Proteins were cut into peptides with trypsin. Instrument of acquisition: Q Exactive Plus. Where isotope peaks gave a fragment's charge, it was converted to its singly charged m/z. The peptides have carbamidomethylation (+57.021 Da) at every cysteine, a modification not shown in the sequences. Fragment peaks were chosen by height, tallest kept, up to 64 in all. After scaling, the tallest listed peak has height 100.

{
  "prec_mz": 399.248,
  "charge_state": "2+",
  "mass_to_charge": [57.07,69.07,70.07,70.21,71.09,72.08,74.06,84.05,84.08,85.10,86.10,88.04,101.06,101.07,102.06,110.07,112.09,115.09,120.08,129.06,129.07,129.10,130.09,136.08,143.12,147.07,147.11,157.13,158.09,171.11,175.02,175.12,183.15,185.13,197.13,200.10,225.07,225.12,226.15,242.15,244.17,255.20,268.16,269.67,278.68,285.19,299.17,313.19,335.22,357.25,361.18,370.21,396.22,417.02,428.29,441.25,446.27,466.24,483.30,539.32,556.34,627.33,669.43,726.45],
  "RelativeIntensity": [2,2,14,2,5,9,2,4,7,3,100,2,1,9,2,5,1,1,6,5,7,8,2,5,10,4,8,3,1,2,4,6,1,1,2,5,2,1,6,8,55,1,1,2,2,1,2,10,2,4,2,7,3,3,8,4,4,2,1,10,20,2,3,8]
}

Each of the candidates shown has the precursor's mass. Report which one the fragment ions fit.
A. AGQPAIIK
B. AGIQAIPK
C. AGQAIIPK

Chosen: B (AGIQAIPK). Ion types: b and y; matched: 5 for A, 13 for B and 8 for C.

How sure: 0.99
Annotated peaks: 70.07 (imm P), 84.05 (imm Q-NH3), 84.08 (imm K-NH3), 86.10 (imm L/I), 101.07 (a2), 129.07 (b2), 129.10 (y1-H2O), 130.09 (y1-NH3), 143.12 (internal-GI-CO), 147.11 (y1), 157.13 (internal-AI-CO), 171.11 (internal-GI), 185.13 (internal-AI), 200.10 (internal-QA), 226.15 (y2-H2O), 242.15 (b3), 244.17 (y2), 278.68 (y5 2+), 299.17 (internal-GIQ), 313.19 (internal-IQA), 335.22 (y6 2+), 357.25 (y3), 370.21 (b4), 428.29 (y4), 441.25 (b5), 539.32 (y5-NH3), 556.34 (y5), 669.43 (y6), 726.45 (y7)